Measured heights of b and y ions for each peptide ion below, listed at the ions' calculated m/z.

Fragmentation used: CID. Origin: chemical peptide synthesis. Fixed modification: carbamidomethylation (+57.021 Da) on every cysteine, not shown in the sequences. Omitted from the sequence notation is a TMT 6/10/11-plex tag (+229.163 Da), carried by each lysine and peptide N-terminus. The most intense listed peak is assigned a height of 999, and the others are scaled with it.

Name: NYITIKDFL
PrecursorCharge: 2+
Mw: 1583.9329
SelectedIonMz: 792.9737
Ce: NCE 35
masses: [344.213, 507.276, 596.379, 620.361, 653.892, 721.408, 727.426, 751.455, 834.492, 864.539, 965.587, 1078.671, 1241.734]
heights: [60, 110, 100, 100, 999, 60, 170, 90, 40, 50, 170, 100, 60]
assignment: ["b1", "b2", "b6^2", "b3", "b7^2", "b4", "b8^2", "y4", "b5", "y5", "y6", "y7", "y8"]

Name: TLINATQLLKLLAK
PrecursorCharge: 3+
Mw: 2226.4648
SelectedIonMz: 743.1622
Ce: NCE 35
masses: [331.218, 376.276, 444.302, 447.313, 515.873, 557.386, 560.397, 572.415, 628.957, 671.429, 673.481, 692.986, 778.003, 779.029, 834.545, 836.050, 843.514, 891.087, 892.592, 926.605, 949.134, 971.572, 1030.739, 1084.656, 1143.823, 1256.907, 1384.966]
heights: [100, 999, 266, 333, 166, 300, 333, 400, 500, 466, 633, 433, 799, 500, 733, 533, 133, 400, 500, 333, 400, 133, 233, 166, 67, 67, 33]
assignment: ["b1", "y1", "b2", "y2", "y5^2", "b3", "y3", "y6^2", "y7^2", "b4", "y4", "y8^2", "b10^2", "y10^2", "b11^2", "y11^2", "b6", "b12^2", "y12^2", "b13^2", "y13^2", "b7", "y5", "b8", "y6", "y7", "y8"]

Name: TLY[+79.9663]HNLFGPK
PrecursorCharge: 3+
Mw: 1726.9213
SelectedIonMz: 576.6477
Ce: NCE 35
masses: [237.168, 376.276, 412.699, 444.302, 452.776, 469.720, 473.328, 521.306, 526.262, 530.350, 599.797, 628.307, 676.834, 677.418, 687.332, 790.502, 824.391, 904.545]
heights: [10, 240, 50, 10, 20, 450, 390, 10, 999, 619, 240, 360, 20, 509, 30, 90, 50, 20]
assignment: ["y2^2", "y1", "b4^2", "b2", "y6^2", "b5^2", "y2", "y7^2", "b6^2", "y3", "b7^2", "b8^2", "b9^2", "y4", "b3", "y5", "b4", "y6"]

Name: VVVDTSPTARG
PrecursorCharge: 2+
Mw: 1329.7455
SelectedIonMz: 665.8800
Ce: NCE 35
masses: [329.239, 428.307, 501.278, 527.375, 588.310, 628.364, 642.402, 689.358, 743.450, 804.385, 830.482, 903.453, 1002.521, 1028.583, 1099.620]
heights: [230, 190, 50, 110, 50, 200, 869, 999, 60, 130, 180, 210, 340, 30, 20]
assignment: ["b1", "b2", "y5", "b3", "y6", "b10^2", "b4", "y7", "b5", "y8", "b6", "y9", "y10", "b8", "b9"]

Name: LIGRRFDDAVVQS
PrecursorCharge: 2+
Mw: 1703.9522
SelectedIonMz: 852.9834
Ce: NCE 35
masses: [343.254, 456.338, 486.819, 503.282, 513.360, 544.332, 601.846, 618.309, 625.318, 637.364, 669.461, 686.899, 736.433, 800.462, 825.562, 972.630, 1036.506, 1087.657, 1202.684]
heights: [50, 50, 80, 20, 20, 699, 999, 10, 10, 100, 50, 290, 190, 699, 70, 10, 20, 120, 60]
assignment: ["b1", "b2", "b6^2", "y5", "b3", "b7^2", "b8^2", "y6", "y11^2", "b9^2", "b4", "b10^2", "b11^2", "b12^2", "b5", "b6", "y9", "b7", "b8"]

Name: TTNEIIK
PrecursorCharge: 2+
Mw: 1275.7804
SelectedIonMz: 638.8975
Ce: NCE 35
masses: [331.218, 376.276, 432.266, 473.792, 489.360, 546.308, 602.444, 675.351, 731.486, 788.435, 845.529, 901.519, 946.577]
heights: [300, 999, 90, 60, 549, 280, 679, 679, 200, 579, 280, 839, 579]
assignment: ["b1", "y1", "b2", "y6^2", "y2", "b3", "y3", "b4", "y4", "b5", "y5", "b6", "y6"]

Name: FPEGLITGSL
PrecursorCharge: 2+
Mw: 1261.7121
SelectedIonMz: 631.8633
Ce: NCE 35
masses: [219.134, 276.155, 377.203, 474.291, 490.287, 603.334, 660.355, 773.440, 886.488, 987.571, 1044.593, 1131.625]
heights: [57, 57, 528, 57, 171, 528, 57, 243, 999, 257, 100, 14]
assignment: ["y2", "y3", "y4", "b2", "y5", "b3", "b4", "b5", "y9", "b7", "b8", "b9"]

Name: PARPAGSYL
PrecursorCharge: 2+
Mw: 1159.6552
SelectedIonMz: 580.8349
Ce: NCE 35
masses: [295.165, 326.211, 327.223, 361.729, 382.197, 390.240, 398.260, 417.727, 433.756, 510.256, 515.288, 554.361, 607.309, 722.451, 763.410, 779.473, 834.447, 866.505, 1029.568]
heights: [180, 30, 20, 80, 20, 90, 140, 20, 340, 20, 999, 260, 260, 40, 150, 40, 90, 120, 50]
assignment: ["y2", "b4^2", "b1", "b5^2", "y3", "b6^2", "b2", "y8^2", "b7^2", "y5", "b8^2", "b3", "y6", "b5", "y7", "b6", "y8", "b7", "b8"]

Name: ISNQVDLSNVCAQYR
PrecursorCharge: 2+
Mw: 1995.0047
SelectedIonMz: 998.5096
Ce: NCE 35
masses: [338.182, 343.254, 430.286, 466.241, 537.278, 544.329, 672.388, 697.309, 771.456, 796.377, 886.483, 910.420, 999.567, 1086.599, 1110.536, 1200.642, 1225.563, 1299.711, 1324.631, 1452.690, 1459.741, 1530.778, 1566.733, 1653.765, 1658.837, 1821.900]
heights: [20, 110, 60, 30, 60, 70, 250, 140, 200, 80, 999, 110, 20, 90, 999, 100, 300, 160, 170, 80, 50, 50, 90, 360, 50, 70]
assignment: ["y2", "b1", "b2", "y3", "y4", "b3", "b4", "y5", "b5", "y6", "b6", "y7", "b7", "b8", "y9", "b9", "y10", "b10", "y11", "y12", "b11", "b12", "y13", "y14", "b13", "b14"]

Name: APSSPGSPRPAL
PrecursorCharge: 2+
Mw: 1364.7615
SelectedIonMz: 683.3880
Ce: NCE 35
masses: [300.192, 301.207, 441.246, 485.292, 533.796, 553.346, 572.324, 617.841, 640.378, 669.377, 697.399, 726.398, 794.452, 813.430, 881.484, 968.516, 1065.569, 1066.584]
heights: [70, 260, 10, 30, 400, 70, 110, 80, 20, 10, 10, 20, 190, 160, 50, 40, 999, 60]
assignment: ["y3", "b1", "y9^2", "b3", "b9^2", "y5", "b4", "b11^2", "y6", "b5", "y7", "b6", "y8", "b7", "y9", "y10", "y11", "b9"]

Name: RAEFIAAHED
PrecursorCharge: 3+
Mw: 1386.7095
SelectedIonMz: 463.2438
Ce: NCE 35
masses: [263.087, 293.679, 367.213, 400.146, 423.755, 494.793, 542.221, 563.322, 802.373, 917.541, 988.578]
heights: [43, 100, 285, 43, 100, 999, 43, 984, 14, 14, 143]
assignment: ["y2", "b3^2", "b4^2", "y3", "b5^2", "b7^2", "y5", "b8^2", "y7", "b6", "b7"]

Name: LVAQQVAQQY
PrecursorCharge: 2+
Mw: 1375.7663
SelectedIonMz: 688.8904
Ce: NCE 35
masses: [310.140, 343.254, 438.198, 442.323, 509.235, 513.360, 608.304, 641.418, 736.362, 769.477, 864.421, 868.545, 935.458, 939.582, 1034.526, 1067.641]
heights: [274, 48, 161, 177, 274, 113, 129, 145, 81, 258, 81, 999, 145, 773, 48, 709]
assignment: ["y2", "b1", "y3", "b2", "y4", "b3", "y5", "b4", "y6", "b5", "y7", "b6", "y8", "b7", "y9", "b8"]

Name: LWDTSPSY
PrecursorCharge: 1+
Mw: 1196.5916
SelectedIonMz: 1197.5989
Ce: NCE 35
masses: [343.254, 366.166, 529.334, 644.361, 745.408, 832.440, 855.352, 929.493, 1016.525]
heights: [30, 20, 210, 749, 300, 999, 50, 60, 380]
assignment: ["b1", "y3", "b2", "b3", "b4", "b5", "y7", "b6", "b7"]

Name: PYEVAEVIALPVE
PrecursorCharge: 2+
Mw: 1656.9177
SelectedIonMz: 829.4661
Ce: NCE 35
masses: [344.182, 457.266, 528.303, 641.387, 718.397, 740.455, 789.434, 918.477, 940.535, 1017.545, 1130.630, 1201.667, 1314.751]
heights: [559, 80, 100, 80, 40, 30, 20, 50, 20, 110, 240, 130, 999]
assignment: ["y3", "y4", "y5", "y6", "b4", "y7", "b5", "b6", "y9", "b7", "b8", "b9", "b10"]